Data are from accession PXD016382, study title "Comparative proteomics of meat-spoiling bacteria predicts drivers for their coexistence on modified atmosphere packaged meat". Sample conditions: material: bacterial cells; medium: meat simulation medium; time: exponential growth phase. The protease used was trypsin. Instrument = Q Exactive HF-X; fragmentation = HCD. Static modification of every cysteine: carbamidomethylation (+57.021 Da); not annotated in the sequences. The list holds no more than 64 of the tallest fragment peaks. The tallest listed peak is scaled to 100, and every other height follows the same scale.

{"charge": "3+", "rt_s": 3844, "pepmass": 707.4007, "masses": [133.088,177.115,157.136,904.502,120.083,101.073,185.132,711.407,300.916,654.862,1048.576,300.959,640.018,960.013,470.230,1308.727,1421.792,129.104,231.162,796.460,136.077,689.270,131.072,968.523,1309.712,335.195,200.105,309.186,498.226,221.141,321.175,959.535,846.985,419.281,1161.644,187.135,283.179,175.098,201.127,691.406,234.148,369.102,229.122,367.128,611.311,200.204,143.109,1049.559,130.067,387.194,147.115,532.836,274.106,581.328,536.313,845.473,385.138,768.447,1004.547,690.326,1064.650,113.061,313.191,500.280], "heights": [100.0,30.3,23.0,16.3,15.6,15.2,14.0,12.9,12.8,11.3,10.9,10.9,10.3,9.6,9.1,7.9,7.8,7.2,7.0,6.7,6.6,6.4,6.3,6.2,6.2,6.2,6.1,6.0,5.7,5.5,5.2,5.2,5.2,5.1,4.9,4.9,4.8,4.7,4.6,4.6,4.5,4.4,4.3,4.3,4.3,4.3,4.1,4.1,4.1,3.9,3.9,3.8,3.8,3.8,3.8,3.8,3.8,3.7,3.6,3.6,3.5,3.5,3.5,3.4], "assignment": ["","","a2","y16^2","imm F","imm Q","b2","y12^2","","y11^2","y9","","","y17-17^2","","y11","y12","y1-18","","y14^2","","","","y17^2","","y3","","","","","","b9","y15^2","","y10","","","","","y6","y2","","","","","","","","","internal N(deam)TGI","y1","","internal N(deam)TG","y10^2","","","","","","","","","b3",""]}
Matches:
1. LAQN(deam)TGIIFIDEIDKITSK | 0.98
Chemical formula: C95H158N22O32
Matched intensity: 39%
Cleavages seen: 12 of 18
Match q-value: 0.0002
Residues whose order the peaks leave open: L1-A2, G6-I7, D11-I13, D14-I16